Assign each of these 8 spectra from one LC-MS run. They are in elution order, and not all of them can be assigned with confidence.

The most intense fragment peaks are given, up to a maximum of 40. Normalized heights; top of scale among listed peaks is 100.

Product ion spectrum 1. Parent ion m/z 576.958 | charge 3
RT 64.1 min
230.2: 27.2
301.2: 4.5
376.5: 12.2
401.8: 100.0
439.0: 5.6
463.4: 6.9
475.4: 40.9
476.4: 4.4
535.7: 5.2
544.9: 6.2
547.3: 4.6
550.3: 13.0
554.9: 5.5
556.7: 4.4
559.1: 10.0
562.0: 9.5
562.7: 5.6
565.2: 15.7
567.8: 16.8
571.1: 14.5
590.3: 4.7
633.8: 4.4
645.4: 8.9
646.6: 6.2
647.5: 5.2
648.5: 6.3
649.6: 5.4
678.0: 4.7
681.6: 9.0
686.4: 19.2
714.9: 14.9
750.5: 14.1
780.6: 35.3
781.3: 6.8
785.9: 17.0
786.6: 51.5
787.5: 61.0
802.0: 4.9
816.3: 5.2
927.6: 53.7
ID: unknown

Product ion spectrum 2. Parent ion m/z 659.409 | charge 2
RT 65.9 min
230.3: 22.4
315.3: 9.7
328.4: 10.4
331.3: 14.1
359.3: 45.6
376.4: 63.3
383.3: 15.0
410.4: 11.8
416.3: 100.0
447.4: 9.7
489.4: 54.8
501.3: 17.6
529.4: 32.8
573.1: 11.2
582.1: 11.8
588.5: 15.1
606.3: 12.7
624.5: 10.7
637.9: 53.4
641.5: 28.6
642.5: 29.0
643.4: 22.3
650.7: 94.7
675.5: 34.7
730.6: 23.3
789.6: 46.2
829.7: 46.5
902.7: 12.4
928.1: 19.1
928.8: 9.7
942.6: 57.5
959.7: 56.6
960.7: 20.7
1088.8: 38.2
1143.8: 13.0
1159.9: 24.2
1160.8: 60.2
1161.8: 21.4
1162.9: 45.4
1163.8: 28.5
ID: [TMT6plex]-EGLNSVIK[TMT6plex]
Certainty: near certain, 99%
Theoretical neutral mass: 1316.8069 Da; Cleavages seen: 7 of 7; Protein's organism: Mus musculus
Peaks accounted for: 376.4 y1; 489.4 y2; 588.5 y3; 675.5 y4; 789.6 y5; 902.7 y6; 959.7 y7; 359.3 b1; 416.3 b2; 529.4 b3; 730.6 b5; 829.7 b6; 942.6 b7; 331.3 a1; 501.3 a3; 650.7 precursor-H2O++; 960.7 y7 isotope

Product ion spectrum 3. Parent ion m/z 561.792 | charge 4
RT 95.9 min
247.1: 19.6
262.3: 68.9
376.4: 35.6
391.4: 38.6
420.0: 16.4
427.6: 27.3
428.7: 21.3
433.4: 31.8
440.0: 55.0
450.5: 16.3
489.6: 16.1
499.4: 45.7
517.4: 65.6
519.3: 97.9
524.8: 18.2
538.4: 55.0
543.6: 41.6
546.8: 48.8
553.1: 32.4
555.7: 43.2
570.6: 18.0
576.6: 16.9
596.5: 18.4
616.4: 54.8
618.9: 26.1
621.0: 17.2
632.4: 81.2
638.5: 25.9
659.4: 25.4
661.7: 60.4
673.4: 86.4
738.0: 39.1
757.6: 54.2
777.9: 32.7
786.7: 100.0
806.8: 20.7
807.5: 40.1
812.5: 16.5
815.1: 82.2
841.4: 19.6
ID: unassigned

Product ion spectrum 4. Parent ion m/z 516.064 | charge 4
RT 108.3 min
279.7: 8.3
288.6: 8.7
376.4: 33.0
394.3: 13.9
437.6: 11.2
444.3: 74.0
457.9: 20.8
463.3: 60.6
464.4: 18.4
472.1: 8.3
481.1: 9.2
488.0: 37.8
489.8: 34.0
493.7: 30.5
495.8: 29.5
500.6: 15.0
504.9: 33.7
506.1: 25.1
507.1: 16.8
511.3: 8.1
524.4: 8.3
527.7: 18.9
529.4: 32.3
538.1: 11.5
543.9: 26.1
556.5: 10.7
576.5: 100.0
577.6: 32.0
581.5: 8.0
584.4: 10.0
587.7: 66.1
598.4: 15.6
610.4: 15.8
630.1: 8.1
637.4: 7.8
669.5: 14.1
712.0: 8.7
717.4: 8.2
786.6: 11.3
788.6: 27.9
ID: [TMT6plex]-TLTTAAVSTAQPILSK[TMT6plex] picked at isotope +1
Certainty: near certain, 99%
Theoretical neutral mass: 2059.2295 Da; Cleavages seen: 10 of 15; Protein's organism: Mus musculus
Peaks accounted for: 376.4 y1; 463.3 y2; 576.5 y3; 786.6 y5; 457.9 y6++; 493.7 y7++; 543.9 y8++; 587.7 y9++; 637.4 y10++; 444.3 b2; 788.6 b6; 488.0 b8++; 529.4 b9-H2O++; 464.4 y2 isotope; 577.6 y3 isotope

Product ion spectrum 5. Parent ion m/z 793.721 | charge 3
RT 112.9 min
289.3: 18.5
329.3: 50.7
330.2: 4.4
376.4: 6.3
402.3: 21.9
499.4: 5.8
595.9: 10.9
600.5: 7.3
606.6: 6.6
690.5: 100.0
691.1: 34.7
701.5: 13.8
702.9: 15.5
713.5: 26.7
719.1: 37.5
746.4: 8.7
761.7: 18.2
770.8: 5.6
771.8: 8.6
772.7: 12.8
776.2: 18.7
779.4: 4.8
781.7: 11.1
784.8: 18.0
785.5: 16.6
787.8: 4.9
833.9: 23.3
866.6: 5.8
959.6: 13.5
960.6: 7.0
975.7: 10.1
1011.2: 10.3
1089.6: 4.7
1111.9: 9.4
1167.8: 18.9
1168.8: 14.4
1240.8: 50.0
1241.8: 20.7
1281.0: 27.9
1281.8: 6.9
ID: [TMT6plex]-EHINLGC[Carbamidomethyl]DVDFDIAGPSIR with a sodium ion in place of a proton (+21.982 Da) (unlocalised)
Certainty: toss-up, 40%
Could also be: other [toss-up, 60%]
Peaks accounted for: 600.5 y6; 713.5 y7; 975.7 y9; 606.6 y11++; 772.7 y14++; 1011.2 y18++; 702.9 b10++; 833.9 b12++

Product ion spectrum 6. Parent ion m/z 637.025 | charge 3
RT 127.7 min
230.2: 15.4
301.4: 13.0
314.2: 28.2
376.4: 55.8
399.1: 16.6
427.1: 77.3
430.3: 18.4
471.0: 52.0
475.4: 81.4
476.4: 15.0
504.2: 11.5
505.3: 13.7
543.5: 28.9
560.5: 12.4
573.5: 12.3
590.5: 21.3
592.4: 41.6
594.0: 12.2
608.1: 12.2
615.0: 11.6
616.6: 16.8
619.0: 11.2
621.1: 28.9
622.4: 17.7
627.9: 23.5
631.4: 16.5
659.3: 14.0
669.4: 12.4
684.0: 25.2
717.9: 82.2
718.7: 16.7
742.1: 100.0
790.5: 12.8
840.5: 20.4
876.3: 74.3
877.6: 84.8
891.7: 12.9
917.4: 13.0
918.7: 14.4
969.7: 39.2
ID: [TMT6plex]-ALELAIEAGAEDVK[TMT6plex], carrying a sodium ion in place of a proton (+21.982 Da) at an undetermined site
Certainty: very likely, 90%
Protein's organism: Mus musculus
Peaks accounted for: 376.4 y1; 475.4 y2; 590.5 y3; 471.0 y7++; 684.0 y11++; 301.4 b1; 543.5 b3; 840.5 b6; 969.7 b7; 717.9 b12++; 573.5 y3-NH3; 631.4 precursor-H2O+++; 476.4 y2 isotope

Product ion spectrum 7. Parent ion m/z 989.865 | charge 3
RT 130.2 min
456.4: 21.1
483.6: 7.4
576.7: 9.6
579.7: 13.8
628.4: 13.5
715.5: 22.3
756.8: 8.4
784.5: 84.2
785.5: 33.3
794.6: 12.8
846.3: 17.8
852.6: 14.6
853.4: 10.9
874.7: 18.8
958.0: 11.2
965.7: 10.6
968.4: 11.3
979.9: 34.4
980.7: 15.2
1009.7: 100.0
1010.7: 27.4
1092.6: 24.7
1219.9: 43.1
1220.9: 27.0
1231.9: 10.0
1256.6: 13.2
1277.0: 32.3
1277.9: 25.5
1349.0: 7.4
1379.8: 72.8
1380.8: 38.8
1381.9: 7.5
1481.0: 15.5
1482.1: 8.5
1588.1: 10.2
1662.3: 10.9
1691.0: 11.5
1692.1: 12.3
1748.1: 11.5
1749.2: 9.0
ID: [TMT6plex]-LSSGPLPQPLGPLTPDSDIHSGDALPR picked at isotope +1
Certainty: very likely, 90%
Theoretical neutral mass: 2965.5712 Da; Cleavages seen: 11 of 26; Protein's organism: Mus musculus
Peaks accounted for: 456.4 y4; 628.4 y6; 715.5 y7; 852.6 y8; 965.7 y9; 483.6 y9++; 1379.8 y13; 1481.0 y14; 1691.0 y16; 846.3 y16++; 1748.1 y17; 874.7 y17++; 979.9 y19++; 784.5 b6; 1009.7 b8; 1219.9 b10; 1277.0 b11; 1588.1 b14; 794.6 b14++; 1256.6 b23++; 785.5 b6 isotope; 1010.7 b8 isotope; 1220.9 b10 isotope; 1277.9 b11 isotope; 1380.8 y13 isotope; 1482.1 y14 isotope; 1692.1 y16 isotope; 1749.2 y17 isotope

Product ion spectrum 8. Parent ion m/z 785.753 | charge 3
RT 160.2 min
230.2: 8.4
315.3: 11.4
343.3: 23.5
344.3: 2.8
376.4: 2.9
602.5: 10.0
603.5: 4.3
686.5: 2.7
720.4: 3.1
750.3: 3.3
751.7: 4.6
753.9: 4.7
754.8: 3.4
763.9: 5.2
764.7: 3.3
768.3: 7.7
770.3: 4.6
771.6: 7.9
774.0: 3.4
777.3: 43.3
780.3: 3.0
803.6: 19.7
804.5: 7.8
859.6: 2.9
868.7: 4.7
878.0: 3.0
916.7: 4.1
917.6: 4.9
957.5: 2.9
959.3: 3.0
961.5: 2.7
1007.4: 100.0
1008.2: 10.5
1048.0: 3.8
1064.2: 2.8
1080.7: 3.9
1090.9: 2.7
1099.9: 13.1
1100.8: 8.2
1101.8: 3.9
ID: none found

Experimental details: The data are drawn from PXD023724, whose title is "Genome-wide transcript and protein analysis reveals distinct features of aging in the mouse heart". Organism(s): Mus musculus. Experimental condition: strain: Diversity Outbred; material: heart; mixed in run: 10 mice of ages 6, 12 and 18 months, both sexes. The protease used was trypsin. Tandem mass spectra were obtained on Orbitrap Fusion by means of CID fragmentation. Fragment m/z values are accurate only to about 0.5.